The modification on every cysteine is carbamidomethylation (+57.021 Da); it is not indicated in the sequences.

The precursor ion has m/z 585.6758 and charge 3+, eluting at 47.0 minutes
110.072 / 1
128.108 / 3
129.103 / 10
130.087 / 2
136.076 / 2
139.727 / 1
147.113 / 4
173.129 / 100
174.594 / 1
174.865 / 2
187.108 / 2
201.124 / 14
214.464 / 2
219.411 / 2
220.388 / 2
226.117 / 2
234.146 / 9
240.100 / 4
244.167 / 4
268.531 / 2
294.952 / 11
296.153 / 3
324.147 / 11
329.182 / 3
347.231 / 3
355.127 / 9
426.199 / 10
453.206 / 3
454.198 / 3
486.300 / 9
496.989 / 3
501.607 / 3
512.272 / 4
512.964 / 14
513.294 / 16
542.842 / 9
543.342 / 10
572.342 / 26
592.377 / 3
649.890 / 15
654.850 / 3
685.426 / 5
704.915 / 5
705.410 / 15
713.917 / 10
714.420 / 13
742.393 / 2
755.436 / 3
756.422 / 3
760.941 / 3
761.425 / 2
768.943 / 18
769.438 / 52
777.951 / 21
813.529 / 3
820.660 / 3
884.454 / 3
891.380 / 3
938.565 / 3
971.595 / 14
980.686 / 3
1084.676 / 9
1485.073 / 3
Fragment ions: 129.103 y1-18, 130.087 y1-17, 147.113 y1, 173.129 a2, 201.124 b2, 234.146 y2, 329.182 b3, 347.231 y3, 486.300 y9(2+), 542.842 y10(2+), 543.342 y10(2+) iso1, 572.342 y5, 592.377 y11(2+), 649.890 y12(2+), 685.426 y6, 704.915 y13-18(2+), 705.410 y13-17(2+), 713.917 y13(2+), 714.420 y13(2+) iso1, 768.943 y14-18(2+), 769.438 y14-17(2+), 777.951 y14(2+), 813.529 y7, 971.595 y9, 1084.676 y10
Top candidate: SIQQDVLGTKLPQLSK (confident)
Calculated mass: 1753.9938 Da; Bond coverage: 12 of 15; Protein: PWWP domain-containing DNA repair factor 3A (PWWP3A, Q2TAK8); Residues: 523-538; Protein's organism: Homo sapiens; Observed mass: 1754.006 Da

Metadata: The sample was taken from Homo sapiens. Proteins were digested with trypsin. Fragmentation was carried out by HCD.